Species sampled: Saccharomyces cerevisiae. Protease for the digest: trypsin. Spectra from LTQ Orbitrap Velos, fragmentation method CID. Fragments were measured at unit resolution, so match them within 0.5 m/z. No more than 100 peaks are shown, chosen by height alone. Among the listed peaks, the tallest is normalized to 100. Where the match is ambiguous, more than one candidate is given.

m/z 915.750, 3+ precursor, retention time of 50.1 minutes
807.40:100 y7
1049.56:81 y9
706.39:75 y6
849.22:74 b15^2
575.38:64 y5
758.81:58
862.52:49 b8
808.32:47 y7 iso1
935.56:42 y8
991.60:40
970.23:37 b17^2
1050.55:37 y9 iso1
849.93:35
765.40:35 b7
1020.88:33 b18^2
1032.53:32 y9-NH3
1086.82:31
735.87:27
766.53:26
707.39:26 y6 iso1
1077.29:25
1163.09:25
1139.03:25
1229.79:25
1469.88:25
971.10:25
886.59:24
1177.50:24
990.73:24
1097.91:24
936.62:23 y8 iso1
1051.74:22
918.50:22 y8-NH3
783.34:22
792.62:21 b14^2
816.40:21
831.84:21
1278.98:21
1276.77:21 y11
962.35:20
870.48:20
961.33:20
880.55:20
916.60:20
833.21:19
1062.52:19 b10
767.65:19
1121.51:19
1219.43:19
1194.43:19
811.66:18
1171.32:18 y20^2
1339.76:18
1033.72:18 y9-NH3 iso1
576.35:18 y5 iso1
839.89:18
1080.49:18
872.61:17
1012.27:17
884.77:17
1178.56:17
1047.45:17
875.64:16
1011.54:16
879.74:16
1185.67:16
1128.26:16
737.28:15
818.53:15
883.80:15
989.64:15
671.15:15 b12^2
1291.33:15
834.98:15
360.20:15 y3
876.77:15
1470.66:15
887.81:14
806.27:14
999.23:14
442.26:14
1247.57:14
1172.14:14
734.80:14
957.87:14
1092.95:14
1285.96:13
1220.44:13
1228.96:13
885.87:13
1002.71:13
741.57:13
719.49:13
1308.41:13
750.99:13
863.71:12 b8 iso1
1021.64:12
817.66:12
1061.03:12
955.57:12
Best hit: MSADFGRPSLDYENLNQTMSQANR
Match confidence: 99%
Runners-up: none in contention
Modified residues: none; Molecular formula: C113H177N35O41S2; Theoretical neutral mass: 2744.2283 Da; Explained intensity: 40%; Backbone bonds with an ion: 13 of 23; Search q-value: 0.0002; Protein: Phospholipid-transporting ATPase DNF2 (DNF2, Q12675); Residues: 395-418; Protein's organism: Saccharomyces cerevisiae; Precursor neutral mass: 2744.228 Da; Residues the ladder does not order: M1-D4, F5-R7, S9-L10, D11-Y12, S20-Q21, A22-R24